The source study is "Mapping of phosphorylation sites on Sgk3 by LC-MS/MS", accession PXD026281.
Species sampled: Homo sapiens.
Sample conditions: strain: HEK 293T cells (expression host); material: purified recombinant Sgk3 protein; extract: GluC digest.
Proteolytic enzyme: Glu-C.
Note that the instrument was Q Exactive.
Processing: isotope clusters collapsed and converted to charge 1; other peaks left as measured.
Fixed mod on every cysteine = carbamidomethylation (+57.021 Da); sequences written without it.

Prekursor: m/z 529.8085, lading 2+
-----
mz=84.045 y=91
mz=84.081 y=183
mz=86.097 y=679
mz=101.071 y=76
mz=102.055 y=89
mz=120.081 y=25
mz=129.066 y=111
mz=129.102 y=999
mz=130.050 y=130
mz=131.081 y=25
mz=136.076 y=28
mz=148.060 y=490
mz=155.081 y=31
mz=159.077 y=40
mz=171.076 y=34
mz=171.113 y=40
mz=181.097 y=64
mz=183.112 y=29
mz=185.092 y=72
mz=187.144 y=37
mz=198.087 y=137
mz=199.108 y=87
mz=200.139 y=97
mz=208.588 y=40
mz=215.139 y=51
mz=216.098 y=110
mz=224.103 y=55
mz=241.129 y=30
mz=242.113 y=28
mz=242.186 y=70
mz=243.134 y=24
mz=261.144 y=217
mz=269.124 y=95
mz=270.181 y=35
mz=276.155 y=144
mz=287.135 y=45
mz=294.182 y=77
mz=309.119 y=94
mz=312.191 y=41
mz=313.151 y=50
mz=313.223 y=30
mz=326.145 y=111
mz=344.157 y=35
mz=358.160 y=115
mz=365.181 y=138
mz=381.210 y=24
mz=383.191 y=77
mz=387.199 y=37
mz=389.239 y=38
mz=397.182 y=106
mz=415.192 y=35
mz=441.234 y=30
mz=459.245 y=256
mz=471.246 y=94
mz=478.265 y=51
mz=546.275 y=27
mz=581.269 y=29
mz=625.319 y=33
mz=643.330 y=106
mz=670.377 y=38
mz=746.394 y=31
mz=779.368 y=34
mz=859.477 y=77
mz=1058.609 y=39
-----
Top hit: AKLDEILKE (firm, 99%)
Modifications: none
Calculated monoisotopic mass: 1057.6019 Da
Precursor error: +0.5 ppm
Matched intensity: 37%
Backbone bonds with an ion: 5 of 8
Species: Homo sapiens
Measured neutral mass: 1057.602 Da
Order taken from the database: A1-K2, D4-I6
Assigned peaks: y1 at 148.060; y2 at 276.155; y3 at 389.239; y6 at 746.394; y7 at 859.477; b2 at 200.139; b3 at 313.223; b6 at 670.377; y1-18 at 130.050; b2-17 at 183.112; precursor at 1058.609; LDE internal at 358.160; LDEI internal at 471.246; immonium E-18 at 84.045; immonium K-17 at 84.081; immonium L/I at 86.097; immonium E at 102.055